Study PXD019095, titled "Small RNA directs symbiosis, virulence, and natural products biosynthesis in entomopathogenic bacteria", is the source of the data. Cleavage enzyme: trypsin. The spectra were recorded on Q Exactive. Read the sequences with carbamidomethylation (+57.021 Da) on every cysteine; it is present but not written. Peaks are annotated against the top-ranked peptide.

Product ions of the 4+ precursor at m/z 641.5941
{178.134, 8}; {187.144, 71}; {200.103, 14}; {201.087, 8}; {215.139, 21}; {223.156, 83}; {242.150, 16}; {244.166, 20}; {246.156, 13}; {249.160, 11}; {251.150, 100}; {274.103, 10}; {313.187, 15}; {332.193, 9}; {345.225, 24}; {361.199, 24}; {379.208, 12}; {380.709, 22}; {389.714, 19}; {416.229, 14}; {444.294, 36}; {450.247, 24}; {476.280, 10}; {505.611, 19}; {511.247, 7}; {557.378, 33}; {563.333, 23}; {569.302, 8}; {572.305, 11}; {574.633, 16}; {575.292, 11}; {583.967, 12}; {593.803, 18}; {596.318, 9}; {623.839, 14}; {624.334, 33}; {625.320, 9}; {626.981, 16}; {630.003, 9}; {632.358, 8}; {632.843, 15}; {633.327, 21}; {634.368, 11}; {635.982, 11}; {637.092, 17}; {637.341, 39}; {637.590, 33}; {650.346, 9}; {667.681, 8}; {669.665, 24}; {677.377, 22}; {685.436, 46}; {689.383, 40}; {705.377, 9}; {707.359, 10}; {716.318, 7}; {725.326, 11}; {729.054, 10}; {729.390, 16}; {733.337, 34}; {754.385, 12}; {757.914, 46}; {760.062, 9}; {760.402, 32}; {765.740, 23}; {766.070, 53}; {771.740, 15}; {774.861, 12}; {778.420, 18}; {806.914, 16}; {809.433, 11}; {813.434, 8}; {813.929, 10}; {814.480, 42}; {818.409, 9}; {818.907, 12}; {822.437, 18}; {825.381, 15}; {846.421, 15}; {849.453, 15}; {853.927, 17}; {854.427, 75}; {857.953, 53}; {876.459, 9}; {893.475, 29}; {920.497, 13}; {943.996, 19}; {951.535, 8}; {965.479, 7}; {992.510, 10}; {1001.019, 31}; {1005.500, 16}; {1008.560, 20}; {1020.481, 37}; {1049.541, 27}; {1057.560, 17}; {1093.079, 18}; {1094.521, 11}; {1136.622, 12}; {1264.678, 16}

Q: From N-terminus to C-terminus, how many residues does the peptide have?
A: Its length is 23 residues.

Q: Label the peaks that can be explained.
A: int QA = 200.103 | int AE = 201.087 | a2 = 223.156 | int LQ = 242.150 | y2 = 246.156 | b2 = 251.150 | int LQA = 313.187 | y3 = 345.225 | b3-H2O = 361.199 | b3 = 379.208 | b7-H2O++ = 380.709 | b7++ = 389.714 | b8-H2O++ = 416.229 | y4 = 444.294 | b4 = 450.247 | y13+++ = 505.611 | y5 = 557.378 | b5 = 563.333 | y15+++ = 572.305 | b16+++ = 583.967 | b11++ = 593.803 | y11-H2O++ = 623.839 | y11-NH3++ = 624.334 | b17+++ = 626.981 | y11++ = 632.843 | parent-H2O++++ = 637.092 | parent-NH3++++ = 637.341 | parent-NH3++++ iso1 = 637.590 | b12++ = 650.346 | y18+++ = 667.681 | b18+++ = 669.665 | b6 = 677.377 | y6 = 685.436 | y12++ = 689.383 | y19+++ = 705.377 | b19+++ = 707.359 | y20+++ = 729.054 | y20+++ iso1 = 729.390 | y13++ = 757.914 | y21+++ = 771.740 | b7 = 778.420 | b15++ = 806.914 | y22+++ = 809.433 | y14-H2O++ = 813.434 | y14-NH3++ = 813.929 | y7 = 814.480 | y14++ = 822.437 | b8 = 849.453 | y15++ = 857.953 | y16++ = 893.475 | b9 = 920.497 | y17++ = 943.996 | y8 = 951.535 | y18-NH3++ = 992.510 | y18++ = 1001.019 | y9 = 1008.560 | b10 = 1049.541 | y19++ = 1057.560 | y20++ = 1093.079 | y10 = 1136.622 | y11 = 1264.678

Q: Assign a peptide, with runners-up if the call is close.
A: {"HLQALNTAAEHLQQGHEQLVVAR": "99%"}

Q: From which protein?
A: tRNA modification GTPase MnmE (mnmE, Q7MAX1), residues 392 to 414.

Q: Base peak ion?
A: m/z 251.150 represents b2, namely the first 2 residues (HL), charge 1+.